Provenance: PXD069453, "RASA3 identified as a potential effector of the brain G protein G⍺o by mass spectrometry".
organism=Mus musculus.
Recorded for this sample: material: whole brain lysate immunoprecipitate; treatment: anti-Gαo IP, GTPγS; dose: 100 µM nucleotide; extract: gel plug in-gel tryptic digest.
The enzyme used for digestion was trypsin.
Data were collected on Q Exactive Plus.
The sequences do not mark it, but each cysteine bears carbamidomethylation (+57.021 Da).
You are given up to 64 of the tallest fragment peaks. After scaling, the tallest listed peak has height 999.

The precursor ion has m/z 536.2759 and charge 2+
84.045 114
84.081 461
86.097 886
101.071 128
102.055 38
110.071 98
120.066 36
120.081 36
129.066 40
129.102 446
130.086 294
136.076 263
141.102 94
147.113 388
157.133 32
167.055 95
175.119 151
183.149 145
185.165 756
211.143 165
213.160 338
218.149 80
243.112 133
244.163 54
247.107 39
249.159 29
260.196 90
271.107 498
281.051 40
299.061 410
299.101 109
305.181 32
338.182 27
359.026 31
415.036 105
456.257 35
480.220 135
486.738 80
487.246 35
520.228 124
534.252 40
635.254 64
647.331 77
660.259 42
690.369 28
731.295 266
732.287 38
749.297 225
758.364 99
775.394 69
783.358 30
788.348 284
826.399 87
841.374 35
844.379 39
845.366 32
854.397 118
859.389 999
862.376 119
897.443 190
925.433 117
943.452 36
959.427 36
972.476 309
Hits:
1. VLAGQEYAAK, carrying a sodium ion in place of a proton (+21.982 Da) at an undetermined site (confidence 90%)
Precursor neutral mass: 1070.537 Da
Fragment assignments:
147.113,y1 +K
218.149,y2 +A
788.348,y7
859.389,y8 +A
972.476,y9 +L
486.738,y9 2+
213.160,b2 +VL
783.358,b7
854.397,b8 +A
925.433,b9 +A
129.102,y1-H2O
130.086,y1-NH3
841.374,y8-H2O
185.165,a2
826.399,a8
897.443,a9
129.066,internal AG
84.045,immonium Q-NH3
84.081,immonium K-NH3
86.097,immonium L/I
101.071,immonium Q
136.076,immonium Y